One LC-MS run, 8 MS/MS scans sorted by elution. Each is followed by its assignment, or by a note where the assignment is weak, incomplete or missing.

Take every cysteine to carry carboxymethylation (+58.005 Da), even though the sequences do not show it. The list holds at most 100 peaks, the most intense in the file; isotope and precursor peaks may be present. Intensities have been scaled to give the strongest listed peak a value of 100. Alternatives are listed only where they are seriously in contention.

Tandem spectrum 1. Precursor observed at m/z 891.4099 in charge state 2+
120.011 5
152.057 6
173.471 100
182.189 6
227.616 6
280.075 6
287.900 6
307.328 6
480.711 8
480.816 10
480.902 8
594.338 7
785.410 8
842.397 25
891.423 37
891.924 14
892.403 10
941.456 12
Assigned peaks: y8 (842.397) | y9 (941.456)
Call: YTEFYHVPTHSDASK
Estimated confidence: 60%

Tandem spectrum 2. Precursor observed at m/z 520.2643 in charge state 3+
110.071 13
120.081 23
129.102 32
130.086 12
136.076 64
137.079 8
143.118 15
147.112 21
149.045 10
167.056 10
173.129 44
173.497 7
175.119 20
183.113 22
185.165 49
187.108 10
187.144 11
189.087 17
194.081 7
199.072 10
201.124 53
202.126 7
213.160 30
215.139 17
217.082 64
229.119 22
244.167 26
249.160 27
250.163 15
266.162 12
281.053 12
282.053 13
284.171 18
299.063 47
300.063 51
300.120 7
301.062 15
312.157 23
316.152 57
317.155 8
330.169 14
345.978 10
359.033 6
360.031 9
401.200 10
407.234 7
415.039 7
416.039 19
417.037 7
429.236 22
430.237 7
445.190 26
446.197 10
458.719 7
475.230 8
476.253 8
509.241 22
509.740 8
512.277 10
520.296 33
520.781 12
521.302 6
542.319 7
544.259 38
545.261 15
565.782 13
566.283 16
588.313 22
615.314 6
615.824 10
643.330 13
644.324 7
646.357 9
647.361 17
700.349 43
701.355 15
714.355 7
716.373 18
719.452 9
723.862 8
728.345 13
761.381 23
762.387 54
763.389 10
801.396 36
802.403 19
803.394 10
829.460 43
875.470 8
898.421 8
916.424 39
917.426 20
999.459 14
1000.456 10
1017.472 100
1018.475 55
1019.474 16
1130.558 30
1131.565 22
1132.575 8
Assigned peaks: y9 (1017.472) | int SEV (316.152) | y9 13C (1018.475) | b2 (201.124) | a2 (173.129) | y6 (700.349) | y8 (916.424) | y4 (544.259) | y7 (801.396) | y1-H2O (129.102) | y10 (1130.558) | y3 (445.190) | b3-H2O (312.157) | b4 (429.236) | y10 13C (1131.565) | b2-H2O (183.113) | y9²⁺ (509.241) | y1 (147.112) | y8 13C (917.426) | y7 13C (802.403) | y2 (284.171) | y9 13C2 (1019.474) | y10²⁺ 13C (566.283) | y6 13C (701.355) | y4 13C (545.261) | y9-H2O (999.459) | b3 (330.169) | y10²⁺ (565.782) | H immonium (110.071) | y5 (643.330) | y1-NH3 (130.086) | y2-H2O (266.162) | y3 13C (446.197) | y9-H2O 13C (1000.456) | y7²⁺ (401.200) | int SEV 13C (317.155) | y9²⁺ 13C (509.740) | y8-H2O (898.421) | y10 13C2 (1132.575) | b2 13C (202.126) | y13-H2O²⁺ (714.355) | y8²⁺ (458.719) | b4 13C (430.237) | b5 (542.319) | y11²⁺ (615.314)
Call: LSEVITDTGVVCHK
Estimated confidence: 99%
Elemental formula: C66H111N17O24S; Error: +0.1 ppm

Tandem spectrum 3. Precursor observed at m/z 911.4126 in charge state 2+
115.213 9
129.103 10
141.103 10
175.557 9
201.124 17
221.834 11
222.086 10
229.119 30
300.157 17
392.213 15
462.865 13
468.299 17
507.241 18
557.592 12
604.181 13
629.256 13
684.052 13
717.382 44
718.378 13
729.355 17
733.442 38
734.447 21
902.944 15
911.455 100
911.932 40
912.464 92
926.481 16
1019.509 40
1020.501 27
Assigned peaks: y7 (717.382) | y10 (1019.509) | b2 (229.119) | y5 (507.241) | a2 (201.124) | b3 (300.157) | y4 (392.213) | y1-H2O (129.103)
Call: DLAENCVSNTPIDSTGK
Estimated confidence: 90%
Elemental formula: C73H120N20O32S; Error: +0.5 ppm

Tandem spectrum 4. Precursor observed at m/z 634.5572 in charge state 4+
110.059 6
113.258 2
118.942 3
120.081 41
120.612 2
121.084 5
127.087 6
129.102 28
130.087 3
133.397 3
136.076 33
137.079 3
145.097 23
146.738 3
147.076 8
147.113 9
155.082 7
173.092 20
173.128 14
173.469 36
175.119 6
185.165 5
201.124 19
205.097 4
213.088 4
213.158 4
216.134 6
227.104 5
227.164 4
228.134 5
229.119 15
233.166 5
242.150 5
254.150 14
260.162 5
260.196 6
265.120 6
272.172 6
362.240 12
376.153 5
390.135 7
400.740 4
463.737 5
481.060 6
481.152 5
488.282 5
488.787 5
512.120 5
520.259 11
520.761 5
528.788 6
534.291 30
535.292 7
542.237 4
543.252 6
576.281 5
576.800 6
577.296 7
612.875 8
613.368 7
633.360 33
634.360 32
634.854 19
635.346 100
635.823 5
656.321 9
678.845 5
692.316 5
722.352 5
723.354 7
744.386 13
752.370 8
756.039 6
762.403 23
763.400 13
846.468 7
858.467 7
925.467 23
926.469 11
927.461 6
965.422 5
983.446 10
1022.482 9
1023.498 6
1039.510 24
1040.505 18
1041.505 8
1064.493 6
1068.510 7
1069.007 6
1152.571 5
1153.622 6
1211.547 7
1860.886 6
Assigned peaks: F immonium (120.081) | Y immonium (136.076) | y5 (534.291) | y1-H2O (129.102) | y9 (1039.510) | y8 (925.467) | y7 (762.403) | a2 (145.097) | b2 (173.092) | int TV (201.124) | y9 13C (1040.505) | int VE (229.119) | b3-H2O (254.150) | int TV-CO (173.128) | y7 13C (763.400) | y7-H2O (744.386) | y3 (362.240) | y8 13C (926.469) | y9²⁺ (520.259) | y9-NH3 (1022.482) | y1 (147.113) | y9 13C2 (1041.505) | y13²⁺ (752.370) | b2-H2O (155.082) | y5 13C (535.292) | int VEC (390.135) | y10²⁺ 13C (577.296) | y10²⁺ (576.800) | int SK (216.134) | int IN (228.134) | y12²⁺ (678.845) | b12²⁺ (692.316) | F immonium 13C (121.084) | y9²⁺ 13C (520.761) | int FG (205.097) | y1-NH3 (130.087) | Y immonium 13C (137.079)
Call: ATVECVKDQFGFINYEVGDSKK
Estimated confidence: 90%
Elemental formula: C112H171N27O38S; Error: -0.1 ppm

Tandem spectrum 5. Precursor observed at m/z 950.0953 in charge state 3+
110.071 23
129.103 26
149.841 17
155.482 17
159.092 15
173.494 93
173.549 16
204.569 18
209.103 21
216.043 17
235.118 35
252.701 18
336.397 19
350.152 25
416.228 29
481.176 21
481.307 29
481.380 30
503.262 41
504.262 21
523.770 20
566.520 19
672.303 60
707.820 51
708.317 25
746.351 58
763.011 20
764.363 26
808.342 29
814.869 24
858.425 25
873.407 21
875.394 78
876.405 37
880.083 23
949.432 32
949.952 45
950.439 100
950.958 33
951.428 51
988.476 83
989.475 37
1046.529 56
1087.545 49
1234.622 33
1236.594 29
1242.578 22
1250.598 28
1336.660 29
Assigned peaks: y9 (988.476) | y8 (875.394) | y7 (746.351) | y10 (1087.545) | y5 (503.262) | y9 13C (989.475) | y11 (1234.622) | y4 (416.228) | b7-H2O (808.342) | b3 (350.152) | H immonium (110.071) | y5 13C (504.262) | W immonium (159.092)
Call: DPHAEEFEDKEWTFVIENESPSGR
Estimated confidence: 90%
Elemental formula: C125H178N32O45; Error: +0.6 ppm

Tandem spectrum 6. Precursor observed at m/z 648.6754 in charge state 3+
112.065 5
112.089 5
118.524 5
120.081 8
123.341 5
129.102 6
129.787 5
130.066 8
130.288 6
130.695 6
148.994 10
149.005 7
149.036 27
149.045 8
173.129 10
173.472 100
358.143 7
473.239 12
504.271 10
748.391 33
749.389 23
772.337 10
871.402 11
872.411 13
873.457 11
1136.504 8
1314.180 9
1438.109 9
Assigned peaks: y6 (748.391) | y6 13C (749.389) | int PFID (473.239) | b7 (871.402) | b6 (772.337) | y4 (504.271) | F immonium (120.081) | y2-NH3²⁺ (130.066) | y1-H2O (129.102)
Call: QQEWEAVVLIPFIDEK
Estimated confidence: 90%
Elemental formula: C91H138N20O27; Error: +0.2 ppm

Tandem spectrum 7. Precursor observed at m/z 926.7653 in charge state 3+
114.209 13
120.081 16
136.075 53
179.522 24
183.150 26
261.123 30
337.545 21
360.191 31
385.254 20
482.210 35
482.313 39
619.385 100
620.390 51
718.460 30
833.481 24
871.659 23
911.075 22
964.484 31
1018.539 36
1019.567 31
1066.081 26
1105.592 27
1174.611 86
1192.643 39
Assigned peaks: y5 (619.385) | y11-H2O (1174.611) | Y immonium (136.075) | y5 13C (620.390) | y11 (1192.643) | y9 (1018.539) | int VPY (360.191) | y6 (718.460) | int PY (261.123) | y10 (1105.592) | y7 (833.481) | F immonium (120.081)
Call: GAASAFGCDLTEYLESSGQDVPYVLK
Estimated confidence: 60%

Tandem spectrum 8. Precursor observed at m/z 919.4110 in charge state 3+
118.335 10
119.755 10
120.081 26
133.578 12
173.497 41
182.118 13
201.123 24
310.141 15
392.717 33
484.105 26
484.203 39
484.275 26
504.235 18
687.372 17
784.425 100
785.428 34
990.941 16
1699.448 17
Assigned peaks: y7 (784.425) | y7 13C (785.428) | y7²⁺ (392.717) | F immonium (120.081) | a2 (201.123) | b5 (504.235) | y6 (687.372) | int PPD (310.141)
Call: DLFGAEPFDPFNCGAADFPPDIQSK
Estimated confidence: 60%

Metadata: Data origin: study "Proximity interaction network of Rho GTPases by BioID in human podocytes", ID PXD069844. The sample material stems from Homo sapiens. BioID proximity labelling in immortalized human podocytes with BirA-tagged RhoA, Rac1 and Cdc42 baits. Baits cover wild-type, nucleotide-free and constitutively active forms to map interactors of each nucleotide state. Experimental condition: material: immortalized podocytes, streptavidin pulldown; treatment: BioID bait Rac1; genotype: nucleotide-free mutant. enzyme=trypsin. Run on Orbitrap Fusion.